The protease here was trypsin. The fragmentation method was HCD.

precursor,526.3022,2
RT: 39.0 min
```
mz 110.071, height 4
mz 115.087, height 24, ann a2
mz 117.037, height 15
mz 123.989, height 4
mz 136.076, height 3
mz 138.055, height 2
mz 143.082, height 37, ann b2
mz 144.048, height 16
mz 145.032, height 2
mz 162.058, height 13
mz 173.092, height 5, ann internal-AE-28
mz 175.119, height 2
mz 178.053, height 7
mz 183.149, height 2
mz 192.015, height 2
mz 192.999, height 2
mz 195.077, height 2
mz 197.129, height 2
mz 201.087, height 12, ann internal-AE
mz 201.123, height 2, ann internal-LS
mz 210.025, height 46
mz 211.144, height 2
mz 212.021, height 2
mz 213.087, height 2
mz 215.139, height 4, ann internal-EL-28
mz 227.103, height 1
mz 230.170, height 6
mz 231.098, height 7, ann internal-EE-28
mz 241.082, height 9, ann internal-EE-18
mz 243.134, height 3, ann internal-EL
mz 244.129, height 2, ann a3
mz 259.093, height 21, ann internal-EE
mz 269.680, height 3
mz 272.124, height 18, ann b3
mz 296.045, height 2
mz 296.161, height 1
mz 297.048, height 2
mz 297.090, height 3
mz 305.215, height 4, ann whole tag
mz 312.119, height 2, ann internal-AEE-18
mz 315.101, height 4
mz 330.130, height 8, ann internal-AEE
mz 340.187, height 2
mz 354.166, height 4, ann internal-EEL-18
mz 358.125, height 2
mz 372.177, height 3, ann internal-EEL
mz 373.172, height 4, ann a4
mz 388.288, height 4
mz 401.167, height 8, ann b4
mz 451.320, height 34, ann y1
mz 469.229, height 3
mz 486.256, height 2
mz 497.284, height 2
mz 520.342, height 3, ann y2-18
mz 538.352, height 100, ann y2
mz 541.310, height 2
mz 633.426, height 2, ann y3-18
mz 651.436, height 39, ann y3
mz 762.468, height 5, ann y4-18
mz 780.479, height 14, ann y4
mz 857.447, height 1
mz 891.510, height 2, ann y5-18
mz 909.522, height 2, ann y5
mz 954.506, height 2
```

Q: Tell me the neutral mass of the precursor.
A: The neutral mass is 1050.590 Da, from (m/z − 1.00728) × 2.

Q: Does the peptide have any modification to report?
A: Yes, it is modified: a TMTpro tag on K7.

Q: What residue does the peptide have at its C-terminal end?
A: Lysine, i.e. K.

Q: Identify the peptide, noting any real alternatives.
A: AAEELSK(tmtpro), 0.98

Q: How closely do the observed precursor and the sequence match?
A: The deviation from the calculated m/z of 526.3014 is +1.6 ppm.

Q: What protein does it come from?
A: Programmed cell death 6-interacting protein (Pdcd6ip, Q9WU78, Mus musculus), residues 42 to 48.